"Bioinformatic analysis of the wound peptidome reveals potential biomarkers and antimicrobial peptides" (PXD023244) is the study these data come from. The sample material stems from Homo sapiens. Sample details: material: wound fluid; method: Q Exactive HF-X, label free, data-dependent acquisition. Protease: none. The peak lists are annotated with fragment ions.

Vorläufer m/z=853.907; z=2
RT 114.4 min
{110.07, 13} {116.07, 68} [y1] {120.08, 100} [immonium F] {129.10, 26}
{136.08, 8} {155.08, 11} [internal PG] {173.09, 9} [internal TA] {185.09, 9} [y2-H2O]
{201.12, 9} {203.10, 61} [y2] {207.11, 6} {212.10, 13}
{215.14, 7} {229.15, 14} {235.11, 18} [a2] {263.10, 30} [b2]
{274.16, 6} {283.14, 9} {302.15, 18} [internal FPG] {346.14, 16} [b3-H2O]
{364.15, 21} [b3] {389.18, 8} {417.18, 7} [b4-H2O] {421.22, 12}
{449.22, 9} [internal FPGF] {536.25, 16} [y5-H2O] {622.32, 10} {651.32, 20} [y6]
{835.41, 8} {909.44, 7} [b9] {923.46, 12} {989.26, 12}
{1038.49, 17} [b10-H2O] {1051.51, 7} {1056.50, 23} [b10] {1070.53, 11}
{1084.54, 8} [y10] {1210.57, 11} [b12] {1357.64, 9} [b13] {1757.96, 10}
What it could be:
1. FDTASTGKTFPGFFSP (0.99)
Theoretical neutral mass: 1705.7988 Da
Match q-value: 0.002
From protein: Fibrinogen alpha chain (FGA, P02671)
Position in protein: 520-535
Protein's organism: Homo sapiens